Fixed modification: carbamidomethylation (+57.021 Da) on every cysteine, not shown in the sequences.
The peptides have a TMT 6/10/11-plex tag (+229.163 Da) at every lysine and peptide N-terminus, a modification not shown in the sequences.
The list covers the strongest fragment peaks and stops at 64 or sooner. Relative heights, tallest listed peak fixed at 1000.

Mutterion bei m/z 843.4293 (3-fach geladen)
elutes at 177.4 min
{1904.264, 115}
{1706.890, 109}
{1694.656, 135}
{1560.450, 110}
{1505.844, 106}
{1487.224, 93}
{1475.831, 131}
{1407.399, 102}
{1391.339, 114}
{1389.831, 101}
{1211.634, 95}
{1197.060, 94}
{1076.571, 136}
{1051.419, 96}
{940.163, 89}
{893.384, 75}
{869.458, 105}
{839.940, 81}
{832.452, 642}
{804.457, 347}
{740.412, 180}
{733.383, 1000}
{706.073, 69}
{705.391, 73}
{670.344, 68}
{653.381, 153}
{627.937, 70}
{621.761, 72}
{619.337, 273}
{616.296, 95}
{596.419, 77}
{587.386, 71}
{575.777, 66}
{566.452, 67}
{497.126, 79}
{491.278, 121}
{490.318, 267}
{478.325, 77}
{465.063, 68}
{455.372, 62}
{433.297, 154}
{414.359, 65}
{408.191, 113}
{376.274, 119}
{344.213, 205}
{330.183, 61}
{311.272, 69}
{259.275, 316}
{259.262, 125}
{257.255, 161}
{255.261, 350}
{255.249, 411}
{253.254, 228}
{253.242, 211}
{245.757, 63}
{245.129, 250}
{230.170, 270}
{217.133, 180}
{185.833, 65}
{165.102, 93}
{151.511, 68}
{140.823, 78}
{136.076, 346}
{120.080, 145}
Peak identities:
376.27  y1
433.30  y2
490.32  y3
653.38  y4
740.41  y5
869.46  y6
344.21  b1
491.28  b2
619.34  b3
733.38  b4
832.45  b5
1076.57  b7
705.39  a4
804.46  a5
408.19  PFY internal
120.08  F immonium
136.08  Y immonium
230.17  whole tag
What it could be:
#1 NFQNVPFYIFCESYGGK (almost certain)
PTMs: only the fixed ones
Theoretical neutral mass: 2527.2612 Da
Precursor error: +1.9 ppm
Explained intensity: 46%
Bonds covered: 12 of 16
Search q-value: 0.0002
Order not shown by the fragments: P6-F7, Y8-C11

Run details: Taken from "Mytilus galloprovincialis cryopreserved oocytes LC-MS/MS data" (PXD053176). Sampled organism(s): Mytilus galloprovincialis. Experimental condition: material: oocytes; multiplexed conditions: seawater control, DMSO 1.5 M, ethylene glycol 1.5 M, each cryoprotectant with flash freezing or monitored slow freezing; fraction: 7. Proteins were digested with trypsin. Which instrument? LTQ Orbitrap Elite.